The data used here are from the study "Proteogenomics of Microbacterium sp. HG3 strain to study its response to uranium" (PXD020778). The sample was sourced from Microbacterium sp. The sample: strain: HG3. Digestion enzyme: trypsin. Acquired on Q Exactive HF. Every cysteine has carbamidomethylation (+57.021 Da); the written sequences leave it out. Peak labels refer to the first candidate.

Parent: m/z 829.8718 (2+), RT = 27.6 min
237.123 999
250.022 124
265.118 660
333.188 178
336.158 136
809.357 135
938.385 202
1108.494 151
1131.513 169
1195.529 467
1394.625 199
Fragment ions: y3 333.188, y8 938.385, y10 1108.494, y11 1195.529, y13 1394.625, b2 265.118, b3 336.158, a2 237.123
Putative peptide: TYAQSGLEEM[Oxidation]AEGTR (almost certain)
Mods: oxidation on M10
Backbone bonds with an ion: 6 of 14
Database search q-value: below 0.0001
Protein: Ornithine carbamoyltransferase (argF, A0ACD4B9J5)
Residues: 102-116
Measured neutral mass: 1657.729 Da